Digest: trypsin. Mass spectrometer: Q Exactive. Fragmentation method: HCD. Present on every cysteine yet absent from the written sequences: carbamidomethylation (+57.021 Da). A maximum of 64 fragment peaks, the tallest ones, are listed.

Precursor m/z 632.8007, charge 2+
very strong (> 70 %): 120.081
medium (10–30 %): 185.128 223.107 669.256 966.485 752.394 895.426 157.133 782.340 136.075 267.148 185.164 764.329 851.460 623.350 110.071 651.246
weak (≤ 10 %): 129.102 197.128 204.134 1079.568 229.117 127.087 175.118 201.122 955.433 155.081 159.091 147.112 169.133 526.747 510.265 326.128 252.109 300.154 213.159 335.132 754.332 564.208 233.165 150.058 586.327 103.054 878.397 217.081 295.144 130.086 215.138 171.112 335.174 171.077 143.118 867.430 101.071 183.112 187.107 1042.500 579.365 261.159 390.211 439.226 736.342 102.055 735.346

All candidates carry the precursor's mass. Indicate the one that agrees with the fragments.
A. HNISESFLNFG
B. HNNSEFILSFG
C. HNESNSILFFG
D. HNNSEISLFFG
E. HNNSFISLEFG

C

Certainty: 0.99
Peak annotations: 223.11: y2, 252.11: b2, 669.26: b6, 335.13: b6 2+, 782.34: b7, 895.43: b8, 1042.50: b9, 867.43: y8-NH3, 564.21: b5-H2O, 651.25: b6-H2O, 326.13: b6-H2O 2+, 764.33: b7-H2O, 878.40: b8-NH3, 183.11: int(SI-H2O), 201.12: int(SI), 217.08: int(ES), 233.17: int(LF-CO), 261.16: int(LF), 267.15: int(FF-CO), 295.14: int(FF), 102.06: imm E, 110.07: imm H, 120.08: imm F